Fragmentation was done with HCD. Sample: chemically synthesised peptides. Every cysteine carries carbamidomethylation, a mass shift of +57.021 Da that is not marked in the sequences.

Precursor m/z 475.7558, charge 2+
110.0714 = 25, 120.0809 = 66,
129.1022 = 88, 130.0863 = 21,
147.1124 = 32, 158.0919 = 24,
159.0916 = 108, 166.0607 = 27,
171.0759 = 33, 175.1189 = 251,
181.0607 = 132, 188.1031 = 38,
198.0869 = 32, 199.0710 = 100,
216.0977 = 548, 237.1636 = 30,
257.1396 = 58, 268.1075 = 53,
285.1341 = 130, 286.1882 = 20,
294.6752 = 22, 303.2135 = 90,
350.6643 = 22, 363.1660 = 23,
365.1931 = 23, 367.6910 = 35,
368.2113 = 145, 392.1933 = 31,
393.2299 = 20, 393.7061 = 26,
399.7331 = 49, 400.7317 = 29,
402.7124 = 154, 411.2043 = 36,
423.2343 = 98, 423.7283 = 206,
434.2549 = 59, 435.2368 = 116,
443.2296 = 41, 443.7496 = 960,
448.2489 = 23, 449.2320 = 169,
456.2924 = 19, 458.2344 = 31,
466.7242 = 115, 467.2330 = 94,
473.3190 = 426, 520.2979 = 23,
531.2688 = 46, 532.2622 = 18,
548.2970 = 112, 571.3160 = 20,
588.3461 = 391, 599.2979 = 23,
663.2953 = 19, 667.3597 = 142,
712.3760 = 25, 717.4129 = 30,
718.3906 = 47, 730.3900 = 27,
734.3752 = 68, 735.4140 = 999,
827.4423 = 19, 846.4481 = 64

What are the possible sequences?
SQFDGIKR
Reliability: secure

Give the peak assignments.
120.0809 immonium F, 158.0919 y1-NH3+, 175.1189 y1+, 188.1031 a2+, 198.0869 b2-H2O+, 199.0710 b2-NH3+, 216.0977 b2+, 237.1636 y4++, 286.1882 y2-NH3+, 294.6752 y5++, 303.2135 y2+, 363.1660 b3+, 368.2113 y6++, 423.2343 y7-H2O++, 423.7283 y7-NH3++, 456.2924 y4-NH3+, 473.3190 y4+, 571.3160 y5-NH3+, 588.3461 y5+, 718.3906 y6-NH3+, 735.4140 y6+, 846.4481 y7-NH3+

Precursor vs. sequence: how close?
With a calculated m/z of 475.7563, the error comes to -1.1 ppm.